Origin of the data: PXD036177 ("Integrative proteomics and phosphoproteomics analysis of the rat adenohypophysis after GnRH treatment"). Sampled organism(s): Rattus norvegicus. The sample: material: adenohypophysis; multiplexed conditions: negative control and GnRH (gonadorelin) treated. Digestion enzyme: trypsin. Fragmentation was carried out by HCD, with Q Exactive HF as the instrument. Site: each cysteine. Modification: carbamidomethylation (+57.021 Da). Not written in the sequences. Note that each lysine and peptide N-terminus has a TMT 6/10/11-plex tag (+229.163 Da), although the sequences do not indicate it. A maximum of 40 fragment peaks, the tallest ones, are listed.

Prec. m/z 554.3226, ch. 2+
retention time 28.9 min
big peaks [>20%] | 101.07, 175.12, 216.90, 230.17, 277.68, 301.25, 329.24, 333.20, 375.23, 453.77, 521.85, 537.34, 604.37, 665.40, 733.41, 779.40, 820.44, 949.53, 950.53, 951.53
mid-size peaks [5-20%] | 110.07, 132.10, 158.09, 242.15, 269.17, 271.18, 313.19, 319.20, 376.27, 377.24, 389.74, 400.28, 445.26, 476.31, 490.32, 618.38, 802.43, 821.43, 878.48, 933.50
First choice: VFQESLR (about even, 50%); or VFQESIR (about even, 50%)
Annotation for the leading candidate: 175.12: y1, 375.23: y3, 779.40: y6, 329.24: b1, 476.31: b2, 604.37: b3, 733.41: b4, 820.44: b5, 158.09: y1-NH3, 271.18: y2-NH3, 802.43: b5-H2O, 301.25: a1, 101.07: Imm-Q, 230.17: cleaved tag